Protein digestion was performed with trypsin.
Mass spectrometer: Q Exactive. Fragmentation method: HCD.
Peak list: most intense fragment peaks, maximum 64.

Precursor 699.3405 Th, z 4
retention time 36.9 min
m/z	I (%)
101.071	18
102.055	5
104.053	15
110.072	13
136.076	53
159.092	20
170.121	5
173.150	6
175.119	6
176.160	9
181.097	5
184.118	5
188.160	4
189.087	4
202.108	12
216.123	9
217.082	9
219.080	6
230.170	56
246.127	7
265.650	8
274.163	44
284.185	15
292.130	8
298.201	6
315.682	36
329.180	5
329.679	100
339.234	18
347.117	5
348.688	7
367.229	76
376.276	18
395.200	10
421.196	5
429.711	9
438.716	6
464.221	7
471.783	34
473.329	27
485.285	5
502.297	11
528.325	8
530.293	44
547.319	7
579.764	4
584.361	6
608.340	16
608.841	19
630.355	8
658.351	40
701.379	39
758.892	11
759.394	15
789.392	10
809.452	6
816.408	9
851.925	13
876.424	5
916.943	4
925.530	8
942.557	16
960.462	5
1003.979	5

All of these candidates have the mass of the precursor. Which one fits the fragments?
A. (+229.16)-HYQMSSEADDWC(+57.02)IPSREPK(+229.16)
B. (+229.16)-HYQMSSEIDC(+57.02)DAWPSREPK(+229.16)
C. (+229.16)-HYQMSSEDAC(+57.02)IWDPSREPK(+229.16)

A. b and y ions with a match: 20 for A, 15 for B and 16 for C.

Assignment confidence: high
Assignments: {"329.68": "b3++", "367.23": "b1+", "230.17": "tag ion", "136.08": "imm. Y", "530.29": "b2+", "658.35": "b3+", "701.38": "y9++", "471.78": "y6++", "473.33": "y2+", "159.09": "imm. W", "608.84": "y8++ isotope", "376.28": "y1+", "339.23": "a1+", "101.07": "imm. Q", "942.56": "y6+", "608.34": "y8++", "104.05": "imm. M", "759.39": "y10++ isotope", "110.07": "imm. H", "851.93": "y12++", "502.30": "a2+", "758.89": "y10++", "789.39": "b4+", "395.20": "b4++", "816.41": "y11++", "217.08": "int SE", "429.71": "b5-H2O++", "925.53": "y6-NH3+", "528.33": "y7++", "265.65": "b2++", "630.36": "a3+", "292.13": "int YQ", "438.72": "b5++", "584.36": "y3-H2O+", "219.08": "int MS", "184.12": "b1++", "876.42": "b5+", "347.12": "int WC(+57.02)", "102.06": "imm. E", "189.09": "int SE-CO"}